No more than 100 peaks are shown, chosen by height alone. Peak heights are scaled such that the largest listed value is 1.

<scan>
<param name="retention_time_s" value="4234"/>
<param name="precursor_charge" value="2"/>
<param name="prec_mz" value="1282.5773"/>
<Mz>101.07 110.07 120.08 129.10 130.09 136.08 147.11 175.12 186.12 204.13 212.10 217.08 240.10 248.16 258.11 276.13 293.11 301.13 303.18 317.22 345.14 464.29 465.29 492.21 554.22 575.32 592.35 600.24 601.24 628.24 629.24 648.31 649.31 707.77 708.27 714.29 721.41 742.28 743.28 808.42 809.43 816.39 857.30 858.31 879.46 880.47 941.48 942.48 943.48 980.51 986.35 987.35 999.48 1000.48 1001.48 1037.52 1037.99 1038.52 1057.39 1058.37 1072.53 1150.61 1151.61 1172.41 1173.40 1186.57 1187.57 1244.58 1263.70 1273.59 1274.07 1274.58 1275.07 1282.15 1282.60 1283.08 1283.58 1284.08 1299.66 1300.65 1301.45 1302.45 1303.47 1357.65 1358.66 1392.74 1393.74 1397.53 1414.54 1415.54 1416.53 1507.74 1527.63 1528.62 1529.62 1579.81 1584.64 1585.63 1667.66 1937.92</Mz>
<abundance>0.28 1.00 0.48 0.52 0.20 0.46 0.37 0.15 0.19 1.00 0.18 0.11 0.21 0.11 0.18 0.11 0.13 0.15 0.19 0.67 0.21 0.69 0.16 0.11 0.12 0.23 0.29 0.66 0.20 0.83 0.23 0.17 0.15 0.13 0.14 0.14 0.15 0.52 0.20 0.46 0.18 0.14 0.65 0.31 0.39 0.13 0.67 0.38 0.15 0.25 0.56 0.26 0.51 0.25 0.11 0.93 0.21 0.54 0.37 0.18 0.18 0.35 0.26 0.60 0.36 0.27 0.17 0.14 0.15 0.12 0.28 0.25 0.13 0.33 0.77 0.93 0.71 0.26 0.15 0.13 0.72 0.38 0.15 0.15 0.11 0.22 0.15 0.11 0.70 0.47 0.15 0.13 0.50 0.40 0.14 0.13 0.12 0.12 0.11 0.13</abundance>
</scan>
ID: [-17.0265]-QTDYHNDEADELLGTASEQFLGK
Confidence: 99%
Chemical formula: C110H162N28O43; Calculated monoisotopic mass: 2563.1351 Da; Bonds covered: 17 of 22; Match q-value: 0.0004; Species: Drosophila melanogaster; Observed mass: 2563.140 Da
Labelled peaks:
101.07 imm Q
110.07 imm H
120.08 imm F
129.10 y1-H2O
130.09 y1-NH3
136.08 imm Y
147.11 y1
186.12 y2-H2O
204.13 y2
217.08 int(TD)
240.10 int(EQ-H2O)
258.11 int(EQ)
276.13 int(QF)
301.13 int(YH)
317.22 y3
345.14 int(SEQ)
464.29 y4
465.29 y4 iso1
492.21 int(SEQF)
575.32 y5-NH3
592.35 y5
600.24 a5
601.24 a5 iso1
628.24 b5
629.24 b5 iso1
707.77 b12++
708.27 b12++ iso1
714.29 a6
742.28 b6
743.28 b6 iso1
808.42 y7
809.43 y7 iso1
857.30 b7
858.31 b7 iso1
879.46 y8
880.47 y8 iso1
980.51 y9
986.35 b8
987.35 b8 iso1
1037.52 y10
1038.52 y10 iso1
1057.39 b9
1150.61 y11
1151.61 y11 iso1
1172.41 b10
1263.70 y12
1301.45 b11
1302.45 b11 iso1
1392.74 y13
1393.74 y13 iso1
1414.54 b12
1415.54 b12 iso1
1527.63 b13
1528.62 b13 iso1
1529.62 b13 iso2
1584.64 b14
1585.63 b14 iso1

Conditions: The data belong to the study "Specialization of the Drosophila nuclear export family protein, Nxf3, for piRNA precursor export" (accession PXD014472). The sample analysed here came from Drosophila melanogaster. Experimental condition: strain: w1118; material: ovary; genotype: wild type (control); time: 3-5 days old; treatment: Nxf3 immunoprecipitation; extract: anti-Nxf3 immunoprecipitate, on-bead trypsin digest. Enzyme: trypsin. The peptide ions were fragmented by HCD; the mass spectrometer was Q Exactive HF.